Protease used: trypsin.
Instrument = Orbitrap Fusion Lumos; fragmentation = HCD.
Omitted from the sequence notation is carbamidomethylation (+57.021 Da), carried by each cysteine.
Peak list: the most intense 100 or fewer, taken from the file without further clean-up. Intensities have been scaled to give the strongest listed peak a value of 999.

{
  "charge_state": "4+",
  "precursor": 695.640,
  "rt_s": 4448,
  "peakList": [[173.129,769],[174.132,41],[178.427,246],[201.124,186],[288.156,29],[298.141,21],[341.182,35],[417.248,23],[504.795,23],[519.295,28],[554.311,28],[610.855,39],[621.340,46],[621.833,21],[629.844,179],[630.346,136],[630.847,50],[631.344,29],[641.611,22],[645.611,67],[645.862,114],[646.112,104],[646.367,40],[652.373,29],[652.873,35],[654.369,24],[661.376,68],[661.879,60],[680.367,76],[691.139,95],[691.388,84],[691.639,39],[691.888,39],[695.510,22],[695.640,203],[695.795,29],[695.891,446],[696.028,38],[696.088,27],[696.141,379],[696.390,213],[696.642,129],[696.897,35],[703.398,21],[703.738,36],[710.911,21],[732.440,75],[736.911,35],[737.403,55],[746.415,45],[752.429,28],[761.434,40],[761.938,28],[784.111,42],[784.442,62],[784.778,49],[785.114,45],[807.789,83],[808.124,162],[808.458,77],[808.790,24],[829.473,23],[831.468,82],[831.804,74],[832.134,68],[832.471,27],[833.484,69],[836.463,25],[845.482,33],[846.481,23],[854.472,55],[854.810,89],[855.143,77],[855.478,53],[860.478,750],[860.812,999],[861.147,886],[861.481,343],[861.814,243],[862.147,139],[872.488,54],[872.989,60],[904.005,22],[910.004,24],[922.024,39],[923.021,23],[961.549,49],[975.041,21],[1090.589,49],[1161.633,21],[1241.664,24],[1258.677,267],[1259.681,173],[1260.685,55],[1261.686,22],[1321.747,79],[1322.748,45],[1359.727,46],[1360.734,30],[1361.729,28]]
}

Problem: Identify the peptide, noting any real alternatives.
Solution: SISAALEHKVSALLTPAEQTGTWKLK (99%)

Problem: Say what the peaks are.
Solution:
732.44	y6
833.48	y7 +T
417.25	y7++
961.55	y8 +Q
1090.59	y9 +E
1161.63	y10 +A
1258.68	y11 +P
629.84	y11++
1359.73	y12 +T
680.37	y12++
736.91	y13++ +L
872.49	y16++ +SAL
922.02	y17++ +V
703.40	y19+++ +HK
746.42	y20+++ +E
784.11	y21+++ +L
807.79	y22+++ +A
831.47	y23+++ +A
860.48	y24+++ +S
645.61	y24++++
201.12	b2 +SI
288.16	b3 +S
654.37	b13++
710.91	b14++ +L
761.43	b15++ +T
845.48	b17++ +PA
910.00	b18++ +E
1241.66	y11-NH3
341.18	b4-H2O
645.86	b13-NH3++
752.43	b15-H2O++
173.13	a2
691.14	prec-H2O++++
691.39	prec-NH3++++
695.64	prec++++
298.14	int PAE
174.13	a2 iso1
630.35	y11++ iso1
630.85	y11++ iso2
631.34	y11++ iso3
646.37	b13-NH3++ iso1
691.64	prec-NH3++++ iso1
691.89	prec-NH3++++ iso2
695.89	prec++++ iso1
696.14	prec++++ iso2
696.39	prec++++ iso3
703.74	y19+++ iso1
761.94	b15++ iso1
784.44	y21+++ iso1
784.78	y21+++ iso2
785.11	y21+++ iso3
808.12	y22+++ iso1
808.46	y22+++ iso2
808.79	y22+++ iso3
831.80	y23+++ iso1
832.13	y23+++ iso2
832.47	y23+++ iso3
860.81	y24+++ iso1
861.15	y24+++ iso2
861.48	y24+++ iso3
872.99	y16++ iso1
1259.68	y11 iso1
1260.69	y11 iso2
1261.69	y11 iso3
1360.73	y12 iso1
1361.73	y12 iso2